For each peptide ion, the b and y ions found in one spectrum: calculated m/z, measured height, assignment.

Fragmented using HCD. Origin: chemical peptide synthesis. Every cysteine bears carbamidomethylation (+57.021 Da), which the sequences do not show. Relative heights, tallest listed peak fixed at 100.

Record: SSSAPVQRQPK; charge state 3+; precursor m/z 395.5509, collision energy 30
(175.071 | 15)(b2) (244.166 | 12)(y2) (426.756 | 100)(y7^2) (462.275 | 21)(y8^2)
(505.791 | 29)(y9^2) (549.307 | 14)(y10^2) (656.384 | 17)(y5) (755.452 | 6)(y6)
(852.505 | 27)(y7)

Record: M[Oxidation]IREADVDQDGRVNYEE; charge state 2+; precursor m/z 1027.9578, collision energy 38
(148.060 | 2)(y1) (261.127 | 3)(b2) (277.103 | 4)(y2) (417.228 | 3)(b3)
(440.166 | 3)(y3) (546.270 | 2)(b4) (595.261 | 2)(b10^2) (617.308 | 2)(b5)
(653.278 | 1)(y5) (701.823 | 4)(b12^2) (732.334 | 15)(b6) (809.379 | 4)(y6)
(831.403 | 5)(b7) (866.400 | 100)(y7) (889.910 | 3)(b15^2) (897.898 | 5)(y15^2)
(946.430 | 14)(b8) (954.431 | 23)(b16^2) (954.440 | 23)(y16^2) (981.427 | 8)(y8)
(1074.488 | 2)(b9) (1109.486 | 45)(y9) (1189.515 | 6)(b10) (1224.513 | 12)(y10)
(1323.581 | 32)(y11) (1438.608 | 7)(y12) (1509.645 | 9)(y13) (1638.688 | 5)(y14)

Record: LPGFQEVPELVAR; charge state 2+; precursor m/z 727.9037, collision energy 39
(175.119 | 100)(y1) (211.144 | 51)(b2) (246.156 | 7)(y2) (268.166 | 22)(b3)
(458.309 | 14)(y4) (671.362 | 8)(y12^2) (672.335 | 5)(b6) (684.404 | 72)(y6)
(771.404 | 7)(b7) (783.472 | 25)(y7) (912.515 | 27)(y8) (1040.573 | 25)(y9)
(1187.642 | 7)(y10) (1244.663 | 25)(y11)

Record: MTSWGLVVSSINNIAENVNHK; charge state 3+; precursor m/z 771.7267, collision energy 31
(147.113 | 11)(y1) (233.095 | 42)(b2) (284.172 | 13)(y2) (320.127 | 14)(b3)
(398.215 | 23)(y3) (406.206 | 4)(y7^2) (497.283 | 5)(y4) (576.791 | 12)(y10^2)
(611.326 | 24)(y5) (633.333 | 8)(y11^2) (676.312 | 6)(b6) (676.849 | 10)(y12^2)
(720.365 | 42)(y13^2) (740.369 | 34)(y6) (769.900 | 50)(y14^2) (775.381 | 8)(b7)
(811.406 | 100)(y7) (819.434 | 55)(y15^2) (874.449 | 7)(b8) (875.976 | 16)(y16^2)
(904.487 | 71)(y17^2) (924.490 | 31)(y8) (997.526 | 28)(y18^2) (1038.533 | 18)(y9)
(1041.042 | 27)(y19^2) (1091.566 | 10)(y20^2) (1152.576 | 41)(y10) (1265.660 | 12)(y11)
(1352.692 | 17)(y12) (1439.724 | 33)(y13) (1538.792 | 18)(y14) (1637.861 | 6)(y15)

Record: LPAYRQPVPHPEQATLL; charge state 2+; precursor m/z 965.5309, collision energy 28
(211.144 | 6)(b2) (282.181 | 4)(b3) (445.245 | 4)(b4) (545.329 | 5)(y5)
(580.322 | 15)(b10^2) (601.332 | 10)(y11^2) (601.346 | 10)(b5) (628.849 | 3)(b11^2)
(693.370 | 26)(b12^2) (729.404 | 14)(b6) (757.399 | 35)(b13^2) (771.425 | 46)(y7)
(792.918 | 45)(b14^2) (843.442 | 42)(b15^2) (860.462 | 3)(y15^2) (899.984 | 31)(b16^2)
(925.525 | 92)(b8) (1005.536 | 43)(y9) (1022.578 | 4)(b9) (1159.637 | 100)(b10)
(1201.658 | 6)(y11) (1385.732 | 6)(b12) (1485.817 | 5)(y13)

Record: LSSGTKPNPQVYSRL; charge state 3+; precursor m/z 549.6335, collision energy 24
(132.102 | 1)(y1) (201.123 | 29)(b2) (269.653 | 1)(y4^2) (288.155 | 1)(b3)
(288.203 | 1)(y2) (319.187 | 1)(y5^2) (345.177 | 1)(b4) (375.235 | 3)(y3)
(383.216 | 1)(y6^2) (393.211 | 1)(b8^2) (431.743 | 21)(y7^2) (441.738 | 1)(b9^2)
(505.767 | 6)(b10^2) (537.291 | 2)(y9^2) (538.298 | 25)(y4) (555.301 | 3)(b11^2)
(574.320 | 1)(b6) (601.338 | 2)(y10^2) (636.833 | 1)(b12^2) (637.367 | 19)(y5)
(651.862 | 3)(y11^2) (671.372 | 1)(b7) (680.373 | 14)(y12^2) (723.889 | 100)(y13^2)
(758.399 | 6)(b14^2) (765.425 | 2)(y6) (767.405 | 58)(y14^2) (785.415 | 6)(b8)
(862.478 | 2)(y7) (1010.527 | 1)(b10) (1073.574 | 6)(y9)

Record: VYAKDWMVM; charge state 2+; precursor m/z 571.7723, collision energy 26
(150.058 | 55)(y1) (249.127 | 39)(y2) (263.139 | 16)(b2) (447.713 | 8)(b7^2)
(763.377 | 10)(b6) (809.368 | 7)(y6) (880.406 | 52)(y7) (894.418 | 100)(b7)
(993.486 | 34)(b8) (1043.469 | 18)(y8)

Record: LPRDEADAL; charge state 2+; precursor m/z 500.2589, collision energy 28
(132.102 | 40)(y1) (203.139 | 23)(y2) (306.161 | 1)(b5^2) (318.166 | 1)(y3)
(341.680 | 2)(b6^2) (399.193 | 30)(b7^2) (434.712 | 12)(b8^2) (443.717 | 3)(y8^2)
(482.272 | 3)(b4) (611.315 | 7)(b5) (682.352 | 15)(b6) (789.374 | 2)(y7)
(797.379 | 100)(b7) (868.416 | 90)(b8)

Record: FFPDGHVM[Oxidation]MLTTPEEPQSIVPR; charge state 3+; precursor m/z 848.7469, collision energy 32
(175.119 | 19)(y1) (272.172 | 25)(y2) (295.144 | 6)(b2) (371.240 | 11)(y3)
(398.737 | 10)(y7^2) (571.356 | 18)(y5) (576.306 | 17)(y10^2) (796.468 | 100)(y7)
(925.510 | 25)(y8) (1054.553 | 7)(y9) (1078.448 | 6)(b9) (1151.605 | 97)(y10)
(1252.653 | 8)(y11) (1353.701 | 7)(y12)

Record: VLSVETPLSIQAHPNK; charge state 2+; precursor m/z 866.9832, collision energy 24
(147.113 | 1)(y1) (213.160 | 14)(b2) (261.156 | 1)(y2) (300.192 | 13)(b3)
(358.208 | 30)(y3) (399.260 | 4)(b4) (495.267 | 9)(y4) (528.303 | 11)(b5)
(552.812 | 9)(y10^2) (566.305 | 6)(y5) (603.336 | 10)(y11^2) (629.350 | 13)(b6)
(667.857 | 8)(y12^2) (694.363 | 10)(y6) (717.391 | 13)(y13^2) (726.403 | 1)(b7)
(760.907 | 46)(y14^2) (793.930 | 1)(b15^2) (807.447 | 7)(y7) (817.449 | 6)(y15^2)
(839.487 | 2)(b8) (894.479 | 11)(y8) (926.519 | 2)(b9) (1007.563 | 4)(y9)
(1039.603 | 1)(b10) (1104.616 | 100)(y10) (1167.662 | 1)(b11) (1205.664 | 36)(y11)
(1238.699 | 2)(b12) (1334.706 | 27)(y12) (1375.758 | 12)(b13) (1433.775 | 4)(y13)
(1472.811 | 1)(b14) (1520.807 | 11)(y14)

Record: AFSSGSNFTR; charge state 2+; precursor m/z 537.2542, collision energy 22
(175.119 | 2)(y1) (219.113 | 44)(b2) (276.167 | 3)(y2) (306.145 | 13)(b3)
(384.685 | 2)(y7^2) (393.177 | 2)(b4) (423.235 | 3)(y3) (428.201 | 20)(y8^2)
(450.198 | 1)(b5) (501.736 | 11)(y9^2) (624.310 | 7)(y5) (681.331 | 27)(y6)
(768.363 | 27)(y7) (798.342 | 1)(b8) (855.396 | 100)(y8) (1002.464 | 1)(y9)